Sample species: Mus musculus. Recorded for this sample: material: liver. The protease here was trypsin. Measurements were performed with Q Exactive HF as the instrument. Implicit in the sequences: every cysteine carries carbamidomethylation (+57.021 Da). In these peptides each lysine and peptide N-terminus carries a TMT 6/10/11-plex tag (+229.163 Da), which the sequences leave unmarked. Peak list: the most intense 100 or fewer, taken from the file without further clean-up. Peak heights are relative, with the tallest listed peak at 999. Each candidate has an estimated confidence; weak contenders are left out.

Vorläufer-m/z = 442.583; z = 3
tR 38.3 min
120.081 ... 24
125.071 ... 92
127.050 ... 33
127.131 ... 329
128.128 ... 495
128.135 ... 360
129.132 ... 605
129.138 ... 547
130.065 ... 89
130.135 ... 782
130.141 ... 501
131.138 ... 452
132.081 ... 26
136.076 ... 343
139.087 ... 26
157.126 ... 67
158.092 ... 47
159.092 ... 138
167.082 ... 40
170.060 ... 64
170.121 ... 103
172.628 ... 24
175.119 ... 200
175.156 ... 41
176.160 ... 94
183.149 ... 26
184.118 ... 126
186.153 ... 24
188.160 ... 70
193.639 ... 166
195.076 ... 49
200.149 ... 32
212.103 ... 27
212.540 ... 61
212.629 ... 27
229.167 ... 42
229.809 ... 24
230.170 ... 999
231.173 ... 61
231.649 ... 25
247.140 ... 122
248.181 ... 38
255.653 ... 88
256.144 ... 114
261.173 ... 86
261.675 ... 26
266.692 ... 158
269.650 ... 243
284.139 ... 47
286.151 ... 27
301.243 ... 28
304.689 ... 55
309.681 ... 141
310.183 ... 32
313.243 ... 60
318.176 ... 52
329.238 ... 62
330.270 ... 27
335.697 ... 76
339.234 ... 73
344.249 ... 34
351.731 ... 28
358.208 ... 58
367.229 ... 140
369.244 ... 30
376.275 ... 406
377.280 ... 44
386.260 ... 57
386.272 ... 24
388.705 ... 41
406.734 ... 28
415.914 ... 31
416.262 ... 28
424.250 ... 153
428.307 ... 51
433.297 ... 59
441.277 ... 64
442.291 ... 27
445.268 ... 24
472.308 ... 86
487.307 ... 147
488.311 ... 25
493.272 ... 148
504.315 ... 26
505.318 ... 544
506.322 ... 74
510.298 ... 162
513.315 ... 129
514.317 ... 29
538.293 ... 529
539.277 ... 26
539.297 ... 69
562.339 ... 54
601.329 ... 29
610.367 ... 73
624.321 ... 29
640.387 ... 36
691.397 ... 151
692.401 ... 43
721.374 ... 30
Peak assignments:
| m/z | ion |
|---|---|
| 376.275 | y1+ |
| 505.318 | y2+ |
| 691.397 | y3+ |
| 367.229 | b1+ |
| 184.118 | b1++ |
| 424.250 | b2+ |
| 212.629 | b2++ |
| 538.293 | b3+ |
| 269.650 | b3++ |
| 318.176 | b4++ |
| 487.307 | y2-H2O+ |
| 339.234 | a1+ |
| 510.298 | a3+ |
| 159.092 | Imm-W |
| 230.170 | intact tag |
| 127.131 | reporter ion |
| 128.128 | reporter ion |
| 128.135 | reporter ion |
| 129.132 | reporter ion |
| 129.138 | reporter ion |
| 130.135 | reporter ion |
| 130.141 | reporter ion |
| 131.138 | reporter ion |
| 231.173 | intact tag isotope |
| 377.280 | y1+ isotope |
| 488.311 | y2-H2O+ isotope |
| 506.322 | y2+ isotope |
| 539.297 | b3+ isotope |
| 692.401 | y3+ isotope |
Peptide call: HGNPWEK (confidence 99%)
Modifications: only the fixed ones | Matched intensity: 66% | Cleavages seen: 6 of 6 | Measured neutral mass: 1324.727 Da | Stretches of unproven order: none